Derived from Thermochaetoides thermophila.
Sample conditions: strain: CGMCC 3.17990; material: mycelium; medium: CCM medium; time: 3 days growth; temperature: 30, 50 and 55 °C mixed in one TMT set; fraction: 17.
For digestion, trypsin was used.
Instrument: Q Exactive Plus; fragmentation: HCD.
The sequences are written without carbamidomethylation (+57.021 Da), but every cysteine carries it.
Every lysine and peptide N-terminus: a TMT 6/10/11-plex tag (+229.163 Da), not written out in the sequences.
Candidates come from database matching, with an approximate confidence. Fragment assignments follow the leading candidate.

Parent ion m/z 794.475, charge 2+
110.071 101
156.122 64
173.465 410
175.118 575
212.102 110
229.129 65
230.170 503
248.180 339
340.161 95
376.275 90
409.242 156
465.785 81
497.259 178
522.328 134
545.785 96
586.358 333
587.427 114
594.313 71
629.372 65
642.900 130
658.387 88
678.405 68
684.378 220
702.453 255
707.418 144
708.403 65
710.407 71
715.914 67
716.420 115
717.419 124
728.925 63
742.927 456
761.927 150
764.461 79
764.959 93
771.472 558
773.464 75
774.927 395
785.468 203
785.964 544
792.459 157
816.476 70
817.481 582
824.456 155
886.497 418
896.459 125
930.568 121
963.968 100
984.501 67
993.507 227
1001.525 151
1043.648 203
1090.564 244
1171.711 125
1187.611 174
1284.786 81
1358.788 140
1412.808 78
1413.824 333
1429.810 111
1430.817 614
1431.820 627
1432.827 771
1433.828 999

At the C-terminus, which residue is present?
The residue is arginine (R).

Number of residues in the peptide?
9 amino acid residues.

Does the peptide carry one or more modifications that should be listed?
No.

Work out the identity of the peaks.
  175.118 y1 +R
  658.387 y5
  771.472 y6 +I
  886.497 y7 +D
  1001.525 y8 +D
  587.427 b1 +K
  702.453 b2 +D
  817.481 b3 +D
  930.568 b4 +I
  465.785 b4(2+)
  1043.648 b5 +I
  522.328 b5(2+)
  1171.711 b6 +Q
  586.358 b6(2+)
  1284.786 b7 +L
  642.900 b7(2+)
  1413.824 b8 +E
  707.418 b8(2+)
  984.501 y8-NH3
  785.468 p-H2O(2+)
  785.964 p-NH3(2+)
  230.170 cleaved tag

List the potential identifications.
{"KDDIIQLER": "99%"}

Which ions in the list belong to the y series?
y1, y5, y6, y7 and y8.

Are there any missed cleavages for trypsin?
The missed-cleavage count is 1, with no cut after K1.

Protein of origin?
glutamate--tRNA ligase (CTHT_0024950, G0S5P0, Chaetomium thermophilum), residues 591 to 599.